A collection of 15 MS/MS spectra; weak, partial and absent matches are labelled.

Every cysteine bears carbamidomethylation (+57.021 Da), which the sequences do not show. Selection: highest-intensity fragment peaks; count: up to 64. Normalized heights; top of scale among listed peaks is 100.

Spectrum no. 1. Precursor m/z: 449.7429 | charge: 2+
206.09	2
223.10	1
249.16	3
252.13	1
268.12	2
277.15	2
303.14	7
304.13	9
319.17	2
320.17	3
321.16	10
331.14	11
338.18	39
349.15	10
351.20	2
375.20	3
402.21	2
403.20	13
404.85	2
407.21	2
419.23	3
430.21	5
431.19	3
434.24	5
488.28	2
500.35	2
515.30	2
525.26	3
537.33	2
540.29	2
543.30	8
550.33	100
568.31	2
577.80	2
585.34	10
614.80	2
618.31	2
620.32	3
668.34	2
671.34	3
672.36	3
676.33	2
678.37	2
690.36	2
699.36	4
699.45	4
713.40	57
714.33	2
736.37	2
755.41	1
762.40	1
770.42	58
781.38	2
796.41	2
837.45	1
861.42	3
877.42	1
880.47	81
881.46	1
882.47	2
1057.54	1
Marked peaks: 338.18 (y2 +YR), 550.33 (y4 +VI), 713.40 (y5 +Y), 770.42 (y6 +G), 349.15 (b3 +QGY), 320.17 (y2-18), 434.24 (y3-17), 331.14 (b3-18), 430.21 (b4-18), 431.19 (b4-17), 543.30 (b5-18), 321.16 (a3), 249.16 (int. IY-28), 277.15 (int. IY)
Best candidate: QGYVIYR - fair
Observed mass: 897.471 Da

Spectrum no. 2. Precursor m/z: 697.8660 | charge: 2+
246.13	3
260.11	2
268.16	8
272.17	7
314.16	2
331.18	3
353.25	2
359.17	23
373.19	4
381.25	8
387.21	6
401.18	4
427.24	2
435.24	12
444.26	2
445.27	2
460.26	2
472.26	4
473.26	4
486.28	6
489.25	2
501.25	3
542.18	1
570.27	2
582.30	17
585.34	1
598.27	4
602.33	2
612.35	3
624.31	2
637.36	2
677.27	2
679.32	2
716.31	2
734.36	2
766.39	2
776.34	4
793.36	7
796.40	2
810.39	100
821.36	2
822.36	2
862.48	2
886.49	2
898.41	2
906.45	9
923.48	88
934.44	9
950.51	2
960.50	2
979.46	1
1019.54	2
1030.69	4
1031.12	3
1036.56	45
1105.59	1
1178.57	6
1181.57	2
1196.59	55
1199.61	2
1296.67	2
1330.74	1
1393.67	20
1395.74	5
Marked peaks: -
Best candidate: unidentified
Observed mass: 1393.717 Da

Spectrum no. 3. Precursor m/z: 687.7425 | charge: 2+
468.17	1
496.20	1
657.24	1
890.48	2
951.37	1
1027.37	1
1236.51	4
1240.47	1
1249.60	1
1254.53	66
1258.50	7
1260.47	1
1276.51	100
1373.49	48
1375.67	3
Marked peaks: -
Best candidate: unidentified
Observed mass: 1373.470 Da

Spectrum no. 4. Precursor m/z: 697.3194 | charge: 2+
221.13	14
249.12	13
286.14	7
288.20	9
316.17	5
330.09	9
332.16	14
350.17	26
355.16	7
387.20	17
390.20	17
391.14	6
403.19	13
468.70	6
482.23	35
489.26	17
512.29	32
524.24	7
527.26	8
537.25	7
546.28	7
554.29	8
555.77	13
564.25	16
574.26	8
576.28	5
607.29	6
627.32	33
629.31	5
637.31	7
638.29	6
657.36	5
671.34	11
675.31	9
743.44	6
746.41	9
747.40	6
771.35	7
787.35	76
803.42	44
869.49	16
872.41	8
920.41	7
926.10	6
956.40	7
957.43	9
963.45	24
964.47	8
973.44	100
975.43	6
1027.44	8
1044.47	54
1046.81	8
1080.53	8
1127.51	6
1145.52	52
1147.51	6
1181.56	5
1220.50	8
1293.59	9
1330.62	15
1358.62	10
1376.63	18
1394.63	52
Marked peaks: -
Best candidate: none found
Observed mass: 1392.624 Da

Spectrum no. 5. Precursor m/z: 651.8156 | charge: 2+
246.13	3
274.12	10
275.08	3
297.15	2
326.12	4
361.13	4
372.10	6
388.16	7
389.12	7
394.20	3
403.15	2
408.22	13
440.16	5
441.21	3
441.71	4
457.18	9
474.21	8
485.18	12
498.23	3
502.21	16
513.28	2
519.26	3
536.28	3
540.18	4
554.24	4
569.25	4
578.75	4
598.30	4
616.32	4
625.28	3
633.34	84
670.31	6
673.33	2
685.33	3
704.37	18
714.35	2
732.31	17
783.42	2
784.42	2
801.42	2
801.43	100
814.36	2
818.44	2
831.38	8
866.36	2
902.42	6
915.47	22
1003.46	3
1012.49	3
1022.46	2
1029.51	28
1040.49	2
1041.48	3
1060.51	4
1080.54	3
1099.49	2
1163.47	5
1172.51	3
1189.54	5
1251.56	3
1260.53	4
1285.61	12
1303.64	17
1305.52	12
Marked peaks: -
Best candidate: unknown
Observed mass: 1301.617 Da

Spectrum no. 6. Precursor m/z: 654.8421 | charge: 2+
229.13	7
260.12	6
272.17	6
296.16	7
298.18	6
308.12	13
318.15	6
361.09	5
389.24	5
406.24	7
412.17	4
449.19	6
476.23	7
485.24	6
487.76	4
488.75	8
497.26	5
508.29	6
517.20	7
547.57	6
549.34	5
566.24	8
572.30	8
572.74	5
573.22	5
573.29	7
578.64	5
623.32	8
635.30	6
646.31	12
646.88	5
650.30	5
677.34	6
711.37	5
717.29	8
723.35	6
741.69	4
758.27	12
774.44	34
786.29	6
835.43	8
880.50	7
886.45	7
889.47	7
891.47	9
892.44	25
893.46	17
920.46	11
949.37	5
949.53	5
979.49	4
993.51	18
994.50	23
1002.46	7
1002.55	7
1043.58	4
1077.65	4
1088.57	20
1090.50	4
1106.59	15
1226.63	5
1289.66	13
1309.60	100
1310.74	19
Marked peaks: -
Best candidate: unassigned
Observed mass: 1307.670 Da

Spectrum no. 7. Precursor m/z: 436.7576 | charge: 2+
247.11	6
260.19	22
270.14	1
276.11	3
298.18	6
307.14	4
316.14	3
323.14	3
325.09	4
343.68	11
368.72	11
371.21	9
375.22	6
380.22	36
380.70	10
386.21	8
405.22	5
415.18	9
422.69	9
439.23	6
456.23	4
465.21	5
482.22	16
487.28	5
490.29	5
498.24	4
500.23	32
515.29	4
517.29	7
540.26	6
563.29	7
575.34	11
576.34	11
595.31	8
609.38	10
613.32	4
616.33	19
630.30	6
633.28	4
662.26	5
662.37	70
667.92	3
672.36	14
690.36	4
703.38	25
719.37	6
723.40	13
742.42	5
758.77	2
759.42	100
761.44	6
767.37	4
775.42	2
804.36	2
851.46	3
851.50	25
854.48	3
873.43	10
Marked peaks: 260.19 (y2 +LK), 375.22 (y3 +D), 575.34 (y5 +IS), 662.37 (y6 +S), 759.42 (y7 +P), 380.22 (y7(2+)), 298.18 (b3 +IPS), 613.32 (b6 +ISD), 371.21 (y7-18(2+)), 595.31 (b6-18), 500.23 (int. PSISD)
Best candidate: IPSISDLK - fair
Observed mass: 871.501 Da

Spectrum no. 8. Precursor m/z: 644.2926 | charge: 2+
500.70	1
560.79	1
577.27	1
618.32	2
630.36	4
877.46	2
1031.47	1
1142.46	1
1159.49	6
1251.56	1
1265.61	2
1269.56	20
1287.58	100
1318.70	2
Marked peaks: -
Best candidate: no reliable match
Observed mass: 1286.571 Da

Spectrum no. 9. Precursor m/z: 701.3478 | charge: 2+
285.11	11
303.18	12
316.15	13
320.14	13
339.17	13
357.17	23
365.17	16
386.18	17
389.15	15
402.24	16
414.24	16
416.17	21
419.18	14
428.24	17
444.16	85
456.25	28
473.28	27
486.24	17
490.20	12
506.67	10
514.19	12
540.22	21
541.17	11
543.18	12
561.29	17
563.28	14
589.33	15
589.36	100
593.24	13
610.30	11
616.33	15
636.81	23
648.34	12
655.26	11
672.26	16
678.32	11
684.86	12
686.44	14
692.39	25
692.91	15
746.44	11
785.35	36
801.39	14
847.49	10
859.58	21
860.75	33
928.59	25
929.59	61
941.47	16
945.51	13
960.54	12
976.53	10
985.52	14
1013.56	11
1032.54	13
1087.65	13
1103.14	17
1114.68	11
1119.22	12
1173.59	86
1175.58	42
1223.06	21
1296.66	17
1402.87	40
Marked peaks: -
Best candidate: none found
Observed mass: 1400.681 Da

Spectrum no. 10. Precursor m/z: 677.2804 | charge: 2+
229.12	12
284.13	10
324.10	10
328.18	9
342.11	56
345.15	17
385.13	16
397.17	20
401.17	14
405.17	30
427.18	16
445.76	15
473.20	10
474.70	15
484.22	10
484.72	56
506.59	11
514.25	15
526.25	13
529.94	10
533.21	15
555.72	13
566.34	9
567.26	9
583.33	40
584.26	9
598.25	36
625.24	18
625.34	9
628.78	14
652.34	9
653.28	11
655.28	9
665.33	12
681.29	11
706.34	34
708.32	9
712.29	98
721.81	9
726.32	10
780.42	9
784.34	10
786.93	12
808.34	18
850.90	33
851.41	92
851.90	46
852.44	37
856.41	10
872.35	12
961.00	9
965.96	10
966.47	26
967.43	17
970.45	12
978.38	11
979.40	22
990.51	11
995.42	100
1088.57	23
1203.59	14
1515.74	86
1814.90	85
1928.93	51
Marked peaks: -
Best candidate: no reliable match
Observed mass: 1352.546 Da

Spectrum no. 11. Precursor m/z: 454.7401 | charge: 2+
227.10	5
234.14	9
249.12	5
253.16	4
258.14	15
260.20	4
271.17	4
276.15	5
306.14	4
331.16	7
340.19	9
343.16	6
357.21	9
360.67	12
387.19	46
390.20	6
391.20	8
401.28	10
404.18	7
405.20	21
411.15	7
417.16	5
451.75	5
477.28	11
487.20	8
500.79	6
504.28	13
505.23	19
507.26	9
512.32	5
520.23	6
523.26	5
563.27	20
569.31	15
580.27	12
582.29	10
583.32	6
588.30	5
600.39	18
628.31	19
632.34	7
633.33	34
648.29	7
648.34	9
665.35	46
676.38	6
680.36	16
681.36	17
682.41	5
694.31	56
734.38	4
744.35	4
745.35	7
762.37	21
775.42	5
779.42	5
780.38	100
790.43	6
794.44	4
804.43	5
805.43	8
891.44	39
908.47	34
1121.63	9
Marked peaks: 276.15 (y2 +EK), 405.20 (y3 +E), 665.35 (y5 +LF), 780.38 (y6 +D), 357.21 (b3 +KDL), 504.28 (b4 +F), 633.33 (b5 +E), 762.37 (b6 +E), 258.14 (y2-18), 387.19 (y3-18), 227.10 (b2-17), 340.19 (b3-17), 744.35 (b6-18), 745.35 (b6-17), 908.47 (p), 505.23 (int. DLFE)
Best candidate: KDLFEEK - tentative; or KDIFEEK - tentative
The I/L forms fit the peaks equally well.
Observed mass: 907.466 Da

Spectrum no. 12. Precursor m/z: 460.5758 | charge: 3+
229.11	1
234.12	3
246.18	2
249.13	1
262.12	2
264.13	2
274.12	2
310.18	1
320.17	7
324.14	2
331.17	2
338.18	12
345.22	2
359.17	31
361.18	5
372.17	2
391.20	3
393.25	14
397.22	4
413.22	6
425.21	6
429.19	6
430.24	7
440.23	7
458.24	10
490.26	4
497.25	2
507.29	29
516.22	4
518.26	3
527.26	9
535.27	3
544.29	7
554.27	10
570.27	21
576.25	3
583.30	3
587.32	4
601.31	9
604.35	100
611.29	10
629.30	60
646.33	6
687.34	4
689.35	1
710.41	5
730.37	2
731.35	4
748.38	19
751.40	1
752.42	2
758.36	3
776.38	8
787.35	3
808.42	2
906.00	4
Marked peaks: 246.18 (y2 +VK), 393.25 (y3 +F), 507.29 (y4 +N), 604.35 (y5 +P), 808.42 (y7 +GF), 338.18 (b3 +SIH), 425.21 (b4 +S), 629.30 (b6 +FG), 776.38 (b7 +F), 490.26 (y4-17), 587.32 (y5-17), 320.17 (b3-18), 554.27 (b5-18), 611.29 (b6-18), 758.36 (b7-18), 310.18 (a3), 397.22 (a4), 601.31 (a6), 748.38 (a7), 262.12 (int. NF), 359.17 (int. FPN), 361.18 (int. NFV), 372.17 (int. HSF), 429.19 (int. HSFG), 458.24 (int. PNFV)
Best candidate: SIHSFGFPNFVK - firm
Monoisotopic mass: 1378.7034 Da
Error: +1.6 ppm
Observed mass: 1378.706 Da

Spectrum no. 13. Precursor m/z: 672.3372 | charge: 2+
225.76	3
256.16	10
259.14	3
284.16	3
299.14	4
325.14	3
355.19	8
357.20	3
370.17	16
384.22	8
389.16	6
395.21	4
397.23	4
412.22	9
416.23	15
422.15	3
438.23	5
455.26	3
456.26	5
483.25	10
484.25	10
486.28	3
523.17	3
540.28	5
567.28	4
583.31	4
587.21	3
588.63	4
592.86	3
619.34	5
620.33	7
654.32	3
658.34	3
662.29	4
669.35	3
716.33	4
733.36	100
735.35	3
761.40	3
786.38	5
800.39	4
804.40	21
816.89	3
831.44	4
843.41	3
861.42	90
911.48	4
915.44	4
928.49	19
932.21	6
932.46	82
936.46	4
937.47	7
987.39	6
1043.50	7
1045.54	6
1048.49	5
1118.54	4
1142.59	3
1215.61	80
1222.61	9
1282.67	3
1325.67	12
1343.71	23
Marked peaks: -
Best candidate: unassigned
Observed mass: 1342.660 Da

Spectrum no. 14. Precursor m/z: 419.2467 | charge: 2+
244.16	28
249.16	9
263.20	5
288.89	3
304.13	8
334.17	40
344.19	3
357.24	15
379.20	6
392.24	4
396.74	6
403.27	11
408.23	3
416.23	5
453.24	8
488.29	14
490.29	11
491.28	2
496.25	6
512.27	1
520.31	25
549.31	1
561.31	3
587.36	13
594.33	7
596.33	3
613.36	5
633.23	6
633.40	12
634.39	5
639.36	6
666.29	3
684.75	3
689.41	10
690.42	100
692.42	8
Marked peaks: 244.16 (y2 +PK), 520.31 (y4 +YL), 633.40 (y5 +L), 690.42 (y6 +G), 594.33 (b5), 334.17 (int. GLY)
Best candidate: FGLYLPK - good
Monoisotopic mass: 836.4796 Da
Error: -0.9 ppm
Observed mass: 836.479 Da

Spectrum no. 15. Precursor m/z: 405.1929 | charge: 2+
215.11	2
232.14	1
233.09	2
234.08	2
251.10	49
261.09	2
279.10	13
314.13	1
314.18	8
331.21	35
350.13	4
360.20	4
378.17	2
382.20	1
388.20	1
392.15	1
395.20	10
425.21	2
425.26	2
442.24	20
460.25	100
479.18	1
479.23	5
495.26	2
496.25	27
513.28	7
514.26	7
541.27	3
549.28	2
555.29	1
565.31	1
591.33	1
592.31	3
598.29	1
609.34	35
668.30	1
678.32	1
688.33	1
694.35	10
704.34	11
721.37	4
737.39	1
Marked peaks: 232.14 (y2 +GR), 331.21 (y3 +V), 460.25 (y4 +E), 694.35 (y6 +YA), 279.10 (b2 +DY), 350.13 (b3 +A), 479.18 (b4 +E), 215.11 (y2-17), 314.18 (y3-17), 442.24 (y4-18), 513.28 (y5-18), 514.26 (y5-17), 261.09 (b2-18), 251.10 (a2)
Best candidate: DYAEVGR - fair
Observed mass: 808.371 Da

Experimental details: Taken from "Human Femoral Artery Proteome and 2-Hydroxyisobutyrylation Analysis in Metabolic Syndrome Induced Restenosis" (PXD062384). The biological material was derived from Homo sapiens. Tissue ground in liquid nitrogen, lysed in Triton X-100 buffer with protease inhibitors, acetone precipitated, trypsin digested, reduced and alkylated, desalted on Strata X SPE; Khib peptide enrichment for the modification analysis; timsTOF Pro LC-MS/MS. Peptides were produced with trypsin as the protease. Data acquired on timsTOF Pro. Fragment peaks have been charge-reduced to 1+ wherever their charge could be determined.